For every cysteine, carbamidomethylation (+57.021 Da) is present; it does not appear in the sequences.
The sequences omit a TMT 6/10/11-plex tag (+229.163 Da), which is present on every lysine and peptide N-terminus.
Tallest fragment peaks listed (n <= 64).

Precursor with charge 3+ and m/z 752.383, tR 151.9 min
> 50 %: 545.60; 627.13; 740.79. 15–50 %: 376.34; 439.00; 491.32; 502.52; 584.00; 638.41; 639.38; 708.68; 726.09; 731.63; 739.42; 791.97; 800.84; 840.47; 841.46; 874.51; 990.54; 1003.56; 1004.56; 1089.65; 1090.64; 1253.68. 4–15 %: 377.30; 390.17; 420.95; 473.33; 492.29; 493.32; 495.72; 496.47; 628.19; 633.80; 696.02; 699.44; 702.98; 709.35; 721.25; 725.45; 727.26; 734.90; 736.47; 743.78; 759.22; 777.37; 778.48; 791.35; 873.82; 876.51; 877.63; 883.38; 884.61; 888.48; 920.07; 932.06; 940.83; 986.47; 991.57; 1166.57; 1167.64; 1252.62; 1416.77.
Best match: AAEEFVNVYYTTM[Oxidation]DK
Conf.: 0.99
Modifications: oxidation on M13; Bond coverage: 10 of 14; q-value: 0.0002; From protein: NTF2-related export protein 1 (NXT1, Q9UKK6); Species: Homo sapiens; Precursor neutral mass: 2254.127 Da; Residues the ladder does not order: A1-F5
Peak labels: b(8)^2 545.60, b(9)^2 627.13, y(2) 491.32, y(5) 840.47, y(1) 376.34, y(6) 1003.56, y(3) 638.41, y(4) 739.42, b(8) 1089.65, b(10)^2 708.68, y(6) M+1 1004.56, y(7)^2 584.00, y(5) M+1 841.46, b(7) 990.54, y(6)^2 502.52, y(3) M+1 639.38, y(7) 1166.57, b(7)^2 495.72, y(2) M+1 492.29, y(7) M+1 1167.64, b(5) 777.37, b(7) M+1 991.57, b(10)-18^2 699.44, b(9) 1252.62, b(6) 876.51, y(8)^2 633.80, y(6)-17 986.47, y(5)^2 420.95, b(11)^2 759.22, y(1) M+1 377.30

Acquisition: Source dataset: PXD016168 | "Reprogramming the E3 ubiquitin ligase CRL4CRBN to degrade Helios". Species of origin: Homo sapiens. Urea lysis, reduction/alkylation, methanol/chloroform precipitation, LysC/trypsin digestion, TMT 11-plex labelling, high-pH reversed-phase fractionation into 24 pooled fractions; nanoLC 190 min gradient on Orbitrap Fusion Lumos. Experimental condition: run type: fraction series; strain: Jurkat; material: cells; health: T-cell acute lymphoblastic leukemia cell line; time: 4 hours; tmt channels: vehicle (DMSO) x3, ALV1 1 µM, ALV2 1 µM; fraction: 22. Enzymatic digestion was performed using trypsin. These are CID spectra acquired on Orbitrap Fusion Lumos. Low-resolution MS/MS; allow 0.5 m/z on fragment masses.